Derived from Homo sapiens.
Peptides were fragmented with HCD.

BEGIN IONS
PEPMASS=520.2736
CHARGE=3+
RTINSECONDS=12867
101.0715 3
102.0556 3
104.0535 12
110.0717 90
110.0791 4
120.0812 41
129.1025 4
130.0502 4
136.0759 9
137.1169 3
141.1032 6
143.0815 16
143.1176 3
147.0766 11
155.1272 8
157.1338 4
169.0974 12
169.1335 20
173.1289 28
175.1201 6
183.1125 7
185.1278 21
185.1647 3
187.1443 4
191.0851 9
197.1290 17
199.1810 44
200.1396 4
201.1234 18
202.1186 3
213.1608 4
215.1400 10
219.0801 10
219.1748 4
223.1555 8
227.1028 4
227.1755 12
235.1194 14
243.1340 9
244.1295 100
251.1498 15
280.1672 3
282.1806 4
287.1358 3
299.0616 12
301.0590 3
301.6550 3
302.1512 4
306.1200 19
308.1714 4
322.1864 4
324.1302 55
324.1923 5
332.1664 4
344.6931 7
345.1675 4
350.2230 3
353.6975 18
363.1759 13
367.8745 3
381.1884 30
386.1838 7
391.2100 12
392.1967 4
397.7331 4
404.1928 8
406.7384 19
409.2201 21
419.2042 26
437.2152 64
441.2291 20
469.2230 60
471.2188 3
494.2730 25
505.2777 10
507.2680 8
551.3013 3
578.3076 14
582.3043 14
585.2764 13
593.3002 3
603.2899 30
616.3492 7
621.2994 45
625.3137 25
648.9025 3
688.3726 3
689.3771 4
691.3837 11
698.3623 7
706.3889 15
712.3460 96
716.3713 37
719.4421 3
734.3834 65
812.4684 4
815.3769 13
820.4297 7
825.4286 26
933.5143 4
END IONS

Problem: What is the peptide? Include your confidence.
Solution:
1) EGHLPSILSMIHPQ	99%

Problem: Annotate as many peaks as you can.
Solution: 101.0715: immonium Q, 102.0556: a1, 104.0535: immonium M, 110.0717: immonium H, 130.0502: y1-NH3, 147.0766: y1, 173.1289: internal SI-CO, 183.1125: internal SI-H2O, 191.0851: internal SM-CO, 199.1810: internal IL-CO, 201.1234: internal SI, 219.0801: internal SM, 223.1555: internal HL-CO, 227.1028: y2-NH3, 227.1755: internal IL, 235.1194: internal HP, 244.1295: y2, 251.1498: internal HL, 302.1512: b6-H2O++, 306.1200: b3-H2O, 308.1714: internal GHL, 324.1302: b3, 332.1664: internal LSM, 363.1759: y3-H2O, 381.1884: y3, 409.2201: a4, 419.2042: b4-H2O, 437.2152: b4, 469.2230: internal SMIH, 494.2730: y4, 603.2899: b6-H2O, 621.2994: b6, 625.3137: y5, 706.3889: a7, 712.3460: y6, 716.3713: b7-H2O, 734.3834: b7, 825.4286: y7

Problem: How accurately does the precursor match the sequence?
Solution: Theoretical m/z = 520.2731, thus error = +1.0 ppm.

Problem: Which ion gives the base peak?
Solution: Ion y2 is the peak at m/z 244.1295: the last 2 residues (PQ), charge 1+.

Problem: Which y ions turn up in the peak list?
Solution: y1, y2, y3, y4, y5, y6 and y7.